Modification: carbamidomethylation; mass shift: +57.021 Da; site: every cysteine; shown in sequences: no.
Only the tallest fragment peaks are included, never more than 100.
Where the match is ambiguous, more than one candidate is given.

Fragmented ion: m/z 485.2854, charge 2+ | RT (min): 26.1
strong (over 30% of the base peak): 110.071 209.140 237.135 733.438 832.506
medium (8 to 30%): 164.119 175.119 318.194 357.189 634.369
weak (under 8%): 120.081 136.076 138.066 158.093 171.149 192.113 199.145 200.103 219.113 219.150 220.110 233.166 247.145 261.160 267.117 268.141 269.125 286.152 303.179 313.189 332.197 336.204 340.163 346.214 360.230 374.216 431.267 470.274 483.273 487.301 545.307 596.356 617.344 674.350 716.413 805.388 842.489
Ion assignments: 175.12 -> y1 +R, 303.18 -> y2 +Q, 374.22 -> y3 +A, 487.30 -> y4 +I, 634.37 -> y5 +F, 733.44 -> y6 +V, 832.51 -> y7 +V, 237.14 -> b2 +HV, 336.20 -> b3 +V, 483.27 -> b4 +F, 596.36 -> b5 +I, 158.09 -> y1-NH3, 286.15 -> y2-NH3, 357.19 -> y3-NH3, 470.27 -> y4-NH3, 617.34 -> y5-NH3, 716.41 -> y6-NH3, 318.19 -> b3-H2O, 209.14 -> a2, 171.15 -> int VV-CO, 199.15 -> int VV, 200.10 -> int AQ, 219.15 -> int VF-CO, 233.17 -> int FI-CO, 247.15 -> int VF, 261.16 -> int FI, 313.19 -> int IAQ, 332.20 -> int FIA, 346.21 -> int VVF, 360.23 -> int VFI, 431.27 -> int VFIA, 110.07 -> immonium H, 120.08 -> immonium F
Ranked matches:
  HVVFIAQR: near certain, 99%
Mods: none | Theoretical neutral mass: 968.5556 Da | Precursor error: +0.7 ppm | Share of listed intensity explained: 91% | Bond coverage: 7 of 7 | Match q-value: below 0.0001 | From protein: Small ribosomal subunit protein eS7 (RPS7, P62081) | Protein positions: 91-98 | Precursor neutral mass: 968.556 Da | Order taken from the database: none

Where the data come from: The sample under study is from Homo sapiens. Recorded for this sample: strain: HEK293T; material: cells; genotype: overexpression of Flag-tagged Amuc_2172; treatment: bait: Flag-Amuc_2172; extract: anti-Flag immunoprecipitation. Proteolysis: trypsin. MS instrument: Orbitrap Fusion Lumos | fragmentation: HCD.